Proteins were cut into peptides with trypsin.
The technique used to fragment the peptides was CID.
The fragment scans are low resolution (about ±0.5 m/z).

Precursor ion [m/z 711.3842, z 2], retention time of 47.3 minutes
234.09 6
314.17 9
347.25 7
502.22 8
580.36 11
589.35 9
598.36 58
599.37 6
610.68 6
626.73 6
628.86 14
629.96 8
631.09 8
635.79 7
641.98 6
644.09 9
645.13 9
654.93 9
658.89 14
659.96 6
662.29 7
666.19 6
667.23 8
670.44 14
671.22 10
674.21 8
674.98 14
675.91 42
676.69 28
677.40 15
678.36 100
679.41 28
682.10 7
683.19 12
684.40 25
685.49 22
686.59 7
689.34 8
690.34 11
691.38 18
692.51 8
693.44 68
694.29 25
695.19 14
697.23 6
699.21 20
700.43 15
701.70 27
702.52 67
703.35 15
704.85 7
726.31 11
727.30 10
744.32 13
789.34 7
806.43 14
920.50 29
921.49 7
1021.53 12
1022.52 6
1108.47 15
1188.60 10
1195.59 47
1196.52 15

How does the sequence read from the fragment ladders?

The precursor ion at m/z 711.3842 carries charge 2+, so its neutral mass is 1420.754 Da.

y series | from C-terminus | start H2O + H+ (19.018):
y2 234.09: +215.07 = tentatively K/Q + S, or N + T, order unknown
y3 347.25: +113.16 = L/I
y ion 678.36: +331.11 = a gap that this step does not resolve
y ion 806.43: +128.07 = K/Q
y ion 920.50: +114.07 = N
y ion 1021.53: +101.03 = T
y ion 1108.47: +86.94 = S
y ion 1195.59: +87.12 = S
MH+ exceeds the last y ion by 226.17, corresponding to tentatively E + P, or L/I + L/I, order unknown

In the b series, reading runs from the N-terminus and begins at a proton (1.007):
b ion 314.17: +313.16 = a gap that this step does not resolve
b ion 744.32: +430.15 = a gap that this step does not resolve
b ion 1188.60: +444.28 = a gap that this step does not resolve
Whole peptide (MH+, less water) minus the last b ion: 215.15 = tentatively K/Q + S, or N + T, order unknown

What the steps support is [226.17]SSTN(K/Q)[331.11]L[215.07]; they leave the rest open. L is written for L/I.

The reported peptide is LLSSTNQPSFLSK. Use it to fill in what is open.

LL accounts for the 226.17 gap (calc. 226.168).
PSF accounts for the 331.11 gap (calc. 331.153).
SK accounts for the 215.07 gap (calc. 215.127).
Whole peptide: calculated 1420.756 Da, measured 1420.754.

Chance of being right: 0.99
Fragment assignments: y2 +SK (234.09), y3 +L (347.25), y6 +PSF (678.36), y7 +Q (806.43), y8 +N (920.50), y9 +T (1021.53), y10 +S (1108.47), y11 +S (1195.59), y11²⁺ (598.36), y12²⁺ +L (654.93), b3 +LLS (314.17), b7 (744.32), b11 (1188.60), y7-NH3 (789.34), b7-H2O (726.31), p-H2O²⁺ (702.52), y6 isotope (679.41), y8 isotope (921.49), y9 isotope (1022.52), y11 isotope (1196.52)